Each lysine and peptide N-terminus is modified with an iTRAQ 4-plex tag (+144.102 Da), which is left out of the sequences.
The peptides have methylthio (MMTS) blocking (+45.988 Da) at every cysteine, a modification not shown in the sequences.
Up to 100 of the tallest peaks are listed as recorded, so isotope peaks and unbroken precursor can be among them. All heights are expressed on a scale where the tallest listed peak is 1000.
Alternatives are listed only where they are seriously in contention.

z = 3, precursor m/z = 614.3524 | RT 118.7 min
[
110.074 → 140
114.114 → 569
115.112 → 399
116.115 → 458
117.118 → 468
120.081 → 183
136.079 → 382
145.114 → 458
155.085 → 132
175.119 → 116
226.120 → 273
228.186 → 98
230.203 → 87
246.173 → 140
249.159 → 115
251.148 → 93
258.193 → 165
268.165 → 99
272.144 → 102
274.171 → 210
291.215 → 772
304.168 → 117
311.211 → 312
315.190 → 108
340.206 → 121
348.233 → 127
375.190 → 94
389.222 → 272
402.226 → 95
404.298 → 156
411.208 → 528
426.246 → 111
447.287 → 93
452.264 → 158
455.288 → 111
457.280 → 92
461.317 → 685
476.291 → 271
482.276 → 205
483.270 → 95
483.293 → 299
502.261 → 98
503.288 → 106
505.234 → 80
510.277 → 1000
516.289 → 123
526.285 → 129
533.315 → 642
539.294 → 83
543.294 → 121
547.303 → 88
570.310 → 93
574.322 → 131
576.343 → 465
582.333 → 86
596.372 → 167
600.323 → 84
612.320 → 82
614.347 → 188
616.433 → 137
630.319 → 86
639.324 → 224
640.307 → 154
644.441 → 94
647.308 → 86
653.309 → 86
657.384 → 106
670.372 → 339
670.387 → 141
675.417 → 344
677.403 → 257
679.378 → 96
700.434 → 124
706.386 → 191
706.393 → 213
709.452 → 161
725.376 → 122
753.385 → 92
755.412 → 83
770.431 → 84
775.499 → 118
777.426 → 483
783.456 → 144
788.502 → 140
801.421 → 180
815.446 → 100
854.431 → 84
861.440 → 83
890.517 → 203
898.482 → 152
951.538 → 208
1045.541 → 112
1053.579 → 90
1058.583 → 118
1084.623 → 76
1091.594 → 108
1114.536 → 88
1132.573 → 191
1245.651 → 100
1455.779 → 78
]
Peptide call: LPGAILSFDLHGGQK
Assignment confidence: 0.99
Alternatives: none found
Mods: only the fixed ones
Formula: C79[13C]6H137N21[15N]2O22
Theoretical neutral mass: 1840.0451 Da
Mass error: -5.3 ppm
Share of listed intensity explained: 30%
Bonds covered: 11 of 14
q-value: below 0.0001
Source protein: O-succinylhomoserine sulfhydrylase (metZ, A0A2W1K030)
Position in protein: 313-327
Species: Acidithiobacillus ferrooxidans
Peak assignments: 114.114 tag reporter, 115.112 tag reporter, 116.115 tag reporter, 117.118 tag reporter, 120.081 immonium F, 258.193 b1, 291.215 y1, 476.291 y3, 483.293 b4, 516.289 y4-NH3, 533.315 y4, 670.372 y5, 706.393 y12-H2O++, 783.456 y6, 898.482 y7, 1045.541 y8, 1058.583 b9, 1132.573 y9, 1245.651 y10

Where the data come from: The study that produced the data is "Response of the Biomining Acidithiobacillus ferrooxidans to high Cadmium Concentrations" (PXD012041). The sample analysed here came from Acidithiobacillus ferrooxidans ATCC 53993. The proteins were cleaved with trypsin. Instrument used: TripleTOF 5600.